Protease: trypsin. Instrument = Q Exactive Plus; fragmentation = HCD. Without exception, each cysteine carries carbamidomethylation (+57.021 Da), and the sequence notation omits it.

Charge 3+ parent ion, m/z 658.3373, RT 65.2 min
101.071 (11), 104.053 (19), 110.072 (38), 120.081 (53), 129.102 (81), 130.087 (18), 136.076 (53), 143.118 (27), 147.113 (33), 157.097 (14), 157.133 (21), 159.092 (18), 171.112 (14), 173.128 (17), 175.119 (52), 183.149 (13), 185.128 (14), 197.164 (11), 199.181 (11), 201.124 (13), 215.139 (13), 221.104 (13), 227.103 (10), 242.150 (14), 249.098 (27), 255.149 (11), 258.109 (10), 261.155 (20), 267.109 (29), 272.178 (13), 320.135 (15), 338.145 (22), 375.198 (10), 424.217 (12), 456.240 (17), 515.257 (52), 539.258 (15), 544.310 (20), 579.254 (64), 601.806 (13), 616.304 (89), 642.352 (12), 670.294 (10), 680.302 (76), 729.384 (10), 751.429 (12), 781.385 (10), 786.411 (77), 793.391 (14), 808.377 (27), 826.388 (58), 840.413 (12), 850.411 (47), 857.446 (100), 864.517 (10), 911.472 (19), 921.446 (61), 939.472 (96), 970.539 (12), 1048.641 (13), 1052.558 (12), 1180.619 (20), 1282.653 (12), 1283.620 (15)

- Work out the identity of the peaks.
  104.053 [immonium M] | 110.072 [immonium H] | 129.102 [a2] | 157.097 [b2] | 175.119 [y1] | 242.150 [internal-IAG] | 375.198 [y3] | 515.257 [y5-CH4SO] | 579.254 [y5] | 616.304 [y6-CH4SO] | 680.302 [y6] | 729.384 [y7-CH4SO] | 786.411 [y8-CH4SO] | 793.391 [y7] | 808.377 [b8-H2O] | 826.388 [b8] | 850.411 [y8] | 857.446 [y9-CH4SO] | 911.472 [a9] | 921.446 [y9] | 939.472 [b9] | 1052.558 [b10] | 1180.619 [b12]

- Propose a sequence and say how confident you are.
  GVMISHSNIIAGITGM(ox)AER
Probability: 99%